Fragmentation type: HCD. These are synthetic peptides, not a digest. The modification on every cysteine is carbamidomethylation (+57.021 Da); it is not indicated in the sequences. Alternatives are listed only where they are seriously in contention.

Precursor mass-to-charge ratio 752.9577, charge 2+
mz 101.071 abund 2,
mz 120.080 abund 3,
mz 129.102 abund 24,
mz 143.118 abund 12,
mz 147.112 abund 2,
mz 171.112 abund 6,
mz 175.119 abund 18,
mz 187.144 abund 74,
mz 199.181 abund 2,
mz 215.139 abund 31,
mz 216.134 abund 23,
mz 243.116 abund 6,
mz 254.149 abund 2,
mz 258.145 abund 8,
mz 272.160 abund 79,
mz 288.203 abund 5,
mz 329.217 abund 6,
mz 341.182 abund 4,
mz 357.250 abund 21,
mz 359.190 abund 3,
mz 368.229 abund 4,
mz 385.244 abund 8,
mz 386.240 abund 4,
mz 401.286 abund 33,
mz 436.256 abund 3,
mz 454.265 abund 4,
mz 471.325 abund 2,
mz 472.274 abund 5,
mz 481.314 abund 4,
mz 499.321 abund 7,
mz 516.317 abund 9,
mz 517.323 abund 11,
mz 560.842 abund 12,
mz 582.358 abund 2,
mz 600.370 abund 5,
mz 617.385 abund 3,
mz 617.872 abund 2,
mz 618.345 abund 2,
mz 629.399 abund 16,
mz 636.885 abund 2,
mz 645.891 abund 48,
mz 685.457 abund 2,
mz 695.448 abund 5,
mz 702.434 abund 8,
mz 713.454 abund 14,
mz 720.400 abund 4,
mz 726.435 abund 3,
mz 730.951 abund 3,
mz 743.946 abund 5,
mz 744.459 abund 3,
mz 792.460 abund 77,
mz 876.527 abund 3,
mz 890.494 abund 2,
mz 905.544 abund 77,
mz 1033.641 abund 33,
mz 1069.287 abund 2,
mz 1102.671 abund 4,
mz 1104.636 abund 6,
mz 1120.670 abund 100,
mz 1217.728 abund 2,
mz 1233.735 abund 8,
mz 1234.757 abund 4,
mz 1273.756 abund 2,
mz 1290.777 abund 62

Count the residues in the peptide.
Residues: 13.

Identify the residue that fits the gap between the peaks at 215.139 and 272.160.
Observed difference: 57.021. Matching residue: glycine (G). Residue mass: 57.021.

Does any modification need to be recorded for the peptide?
None.

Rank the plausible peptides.
TIGISKIYIDLIR, very strong

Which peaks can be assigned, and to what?
y1 = 175.119, y2 = 288.203, y3 = 401.286, y4 = 516.317, y5 = 629.399, y6 = 792.460, y7 = 905.544, y8 = 1033.641, y8 2+ = 517.323, y9 = 1120.670, y9 2+ = 560.842, y10 2+ = 617.385, y11 = 1290.777, y11 2+ = 645.891, y12 2+ = 702.434, b2 = 215.139, b3 = 272.160, b4 = 385.244, b5 = 472.274, b6 = 600.370, b7 = 713.454, b10 = 1104.636, y9-H2O = 1102.671, y11-NH3 = 1273.756, y11-H2O 2+ = 636.885, b3-H2O = 254.149, b5-H2O = 454.265, b6-H2O = 582.358, b7-H2O = 695.448, a2 = 187.144, a4 = 357.250, a7 = 685.457, precursor-H2O 2+ = 743.946, internal-IG-CO = 143.118, internal-IG = 171.112, internal-SK = 216.134, internal-GIS = 258.145, internal-ISK = 329.217, internal-GISK = 386.240